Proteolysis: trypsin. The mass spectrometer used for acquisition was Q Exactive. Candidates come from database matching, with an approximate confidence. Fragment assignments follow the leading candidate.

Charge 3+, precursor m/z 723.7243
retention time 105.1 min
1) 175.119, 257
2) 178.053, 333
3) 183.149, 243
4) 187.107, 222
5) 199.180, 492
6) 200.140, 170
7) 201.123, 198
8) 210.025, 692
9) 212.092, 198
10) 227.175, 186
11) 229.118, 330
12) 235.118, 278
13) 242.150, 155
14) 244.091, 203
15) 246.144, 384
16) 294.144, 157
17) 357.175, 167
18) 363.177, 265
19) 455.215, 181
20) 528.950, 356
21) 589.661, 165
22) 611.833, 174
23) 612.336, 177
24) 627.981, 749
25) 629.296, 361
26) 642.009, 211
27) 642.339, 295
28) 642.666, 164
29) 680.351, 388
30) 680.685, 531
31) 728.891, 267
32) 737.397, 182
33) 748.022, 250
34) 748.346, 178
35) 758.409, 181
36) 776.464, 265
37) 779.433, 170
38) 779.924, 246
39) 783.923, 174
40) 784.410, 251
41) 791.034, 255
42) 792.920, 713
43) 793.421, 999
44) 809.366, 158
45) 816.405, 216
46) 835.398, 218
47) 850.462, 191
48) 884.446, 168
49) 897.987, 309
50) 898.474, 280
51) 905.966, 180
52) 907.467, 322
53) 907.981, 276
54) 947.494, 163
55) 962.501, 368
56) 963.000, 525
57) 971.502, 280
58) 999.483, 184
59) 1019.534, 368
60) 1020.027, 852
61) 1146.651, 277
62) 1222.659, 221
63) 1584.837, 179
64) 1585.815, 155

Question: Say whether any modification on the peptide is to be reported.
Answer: No modifications to list.

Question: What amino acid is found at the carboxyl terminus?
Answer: Leucine or isoleucine, i.e. L/I.

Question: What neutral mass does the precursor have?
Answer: Take the m/z, subtract 1.00728, multiply what remains by 3, and you get 2168.151 Da.

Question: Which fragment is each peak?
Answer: 246.14 [y2+ +NL], 947.49 [y8+], 229.12 [b2+ +LD], 776.46 [b6+], 1222.66 [b9+ +PYW], 611.83 [b9++], 728.89 [b11++ +PH], 1584.84 [b12+ +Q], 792.92 [b12++], 897.99 [b14++ +PI], 962.50 [b15++ +E], 1019.53 [b16++ +N], 357.18 [y3-H2O+], 1020.03 [y16-NH3++], 783.92 [b12-H2O++], 784.41 [b12-NH3++], 201.12 [a2+], 363.18 [internal-PHQ], 612.34 [b9++ isotope], 793.42 [b12++ isotope], 963.00 [b15++ isotope]

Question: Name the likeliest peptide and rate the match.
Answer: LDKKKYPYWPHQPIENL [0.99]